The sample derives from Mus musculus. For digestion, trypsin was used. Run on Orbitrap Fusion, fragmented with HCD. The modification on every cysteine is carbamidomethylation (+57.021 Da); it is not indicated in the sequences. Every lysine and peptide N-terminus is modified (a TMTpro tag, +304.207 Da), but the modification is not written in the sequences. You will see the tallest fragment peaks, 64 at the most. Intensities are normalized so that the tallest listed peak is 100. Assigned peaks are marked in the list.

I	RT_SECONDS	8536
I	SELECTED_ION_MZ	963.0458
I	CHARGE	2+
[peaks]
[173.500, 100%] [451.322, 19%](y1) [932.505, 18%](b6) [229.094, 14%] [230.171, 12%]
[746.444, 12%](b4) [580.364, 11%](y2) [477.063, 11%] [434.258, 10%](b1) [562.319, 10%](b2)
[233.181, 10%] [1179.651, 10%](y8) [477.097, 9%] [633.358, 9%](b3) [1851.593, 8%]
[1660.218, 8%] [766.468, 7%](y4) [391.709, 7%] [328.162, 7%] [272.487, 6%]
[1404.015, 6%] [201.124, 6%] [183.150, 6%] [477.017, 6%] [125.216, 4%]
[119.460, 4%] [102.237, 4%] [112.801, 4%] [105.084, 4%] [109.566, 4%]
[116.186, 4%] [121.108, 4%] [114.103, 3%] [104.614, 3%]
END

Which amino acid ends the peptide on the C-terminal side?
Lysine, written K.

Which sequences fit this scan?
EQALADLNSVEK
Match probability: 0.99

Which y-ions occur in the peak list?
y1, y2, y4 and y8.